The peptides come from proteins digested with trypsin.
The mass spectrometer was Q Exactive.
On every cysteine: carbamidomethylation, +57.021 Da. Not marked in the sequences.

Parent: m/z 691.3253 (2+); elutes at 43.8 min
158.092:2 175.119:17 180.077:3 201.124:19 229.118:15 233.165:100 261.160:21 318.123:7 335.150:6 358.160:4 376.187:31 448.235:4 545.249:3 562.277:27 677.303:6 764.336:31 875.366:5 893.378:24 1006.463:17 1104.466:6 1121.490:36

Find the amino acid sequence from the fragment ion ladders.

At charge 2+, a precursor m/z of 691.3253 gives a neutral mass of 1380.636 Da.

The y ladder begins at 19.018 (water plus a proton) and is read from the C-terminus:
y1 175.119: +156.101 = R
y2 335.150: +160.031 = C(+57.02)
y3 448.235: +113.085 = L/I
y4 562.277: +114.042 = N
y5 677.303: +115.026 = D
y6 764.336: +87.033 = S
y7 893.378: +129.042 = E
y8 1006.463: +113.085 = L/I
y9 1121.490: +115.027 = D
Delta (MH+ - last y): 260.15 = perhaps F + L/I (order unknown)

Start at 1.007 (a proton) and follow the b series from the N-terminus:
b2 261.160: +260.153 = perhaps F + L/I (order unknown)
b3 376.187: +115.027 = D

The steps fix [260.153 Da]DLESDNLCR, where a mass stands for residues that they leave open. I and L are not distinguished.

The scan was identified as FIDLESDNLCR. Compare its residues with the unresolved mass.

260.153: FI, 260.152 by calculation
Peptide mass: 1380.634 Da (calculated).

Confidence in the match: 99%
Interpreted peaks: 158.092: y1-NH3+; 175.119: y1+; 201.124: internal ID-CO; 229.118: internal ID; 233.165: a2+; 261.160: b2+; 318.123: y2-NH3+; 335.150: y2+; 358.160: internal DLE; 376.187: b3+; 448.235: y3+; 545.249: y4-NH3+; 562.277: y4+; 677.303: y5+; 764.336: y6+; 875.366: y7-H2O+; 893.378: y7+; 1006.463: y8+; 1104.466: y9-NH3+; 1121.490: y9+